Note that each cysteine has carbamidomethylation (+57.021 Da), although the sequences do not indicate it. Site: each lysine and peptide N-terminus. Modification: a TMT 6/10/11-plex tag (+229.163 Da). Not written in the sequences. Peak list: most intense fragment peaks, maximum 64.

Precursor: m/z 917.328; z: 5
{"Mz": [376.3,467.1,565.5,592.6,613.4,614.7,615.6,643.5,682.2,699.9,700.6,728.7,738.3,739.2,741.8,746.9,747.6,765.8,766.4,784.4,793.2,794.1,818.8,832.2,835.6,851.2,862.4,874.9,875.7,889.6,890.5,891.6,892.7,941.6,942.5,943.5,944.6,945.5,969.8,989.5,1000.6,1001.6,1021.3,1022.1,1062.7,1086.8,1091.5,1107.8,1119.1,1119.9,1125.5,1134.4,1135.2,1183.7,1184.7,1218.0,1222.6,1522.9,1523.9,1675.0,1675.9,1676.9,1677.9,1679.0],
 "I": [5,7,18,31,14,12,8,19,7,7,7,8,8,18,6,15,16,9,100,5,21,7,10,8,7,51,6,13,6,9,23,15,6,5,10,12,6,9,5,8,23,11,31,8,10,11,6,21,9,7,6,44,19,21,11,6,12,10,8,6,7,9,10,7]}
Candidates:
1) VKAENEVGIGEPSLPSRPVVAKDPIEPPGPPTNFK	almost certain, 99%
Chemical formula: C197[13C]16H345N47[15N]4O59
Matched intensity: 40%
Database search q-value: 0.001
Protein: Titin (Ttn, A2ASS6)
Protein positions: 20259-20293
Order not fixed by the main ion series: V1-N5, P12-L14, P15-D23, P24-E26, T32-F34
Fragment assignments: 1134.4 -> b26+++, 592.6 -> y9++, 1021.3 -> b23+++, 1000.6 -> b5, 793.2 -> b11++, 1183.7 -> y9, 643.5 -> b8++, 565.5 -> b6++, 614.7 -> b7++, 1086.8 -> y8, 1184.7 -> y9 M+1, 1001.6 -> b5 M+1, 1677.9 -> y28++, 1522.9 -> y12, 1119.1 -> y28+++, 728.7 -> b10++, 989.5 -> y7, 1523.9 -> y12 M+1, 738.3 -> y4, 699.9 -> b9++, 467.1 -> y6++, 835.6 -> y5, 1218.0 -> b29+++, 941.6 -> b14++, 376.3 -> y1

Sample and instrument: The sample is from Mus musculus. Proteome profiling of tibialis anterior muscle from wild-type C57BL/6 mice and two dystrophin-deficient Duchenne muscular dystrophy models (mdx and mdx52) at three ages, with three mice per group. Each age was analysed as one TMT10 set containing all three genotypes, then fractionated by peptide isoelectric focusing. The sample: strain: C57BL/6 background; material: tibialis anterior muscle; health: mixed: healthy and Duchenne muscular dystrophy models; time: 16 weeks of age; multiplexed genotypes: wild type, mdx, mdx52 (3 mice each). The peptides come from proteins digested with trypsin. The mass spectrometer used was Q Exactive, with CID as the fragmentation method. Expect fragment mass errors of up to 0.5 m/z.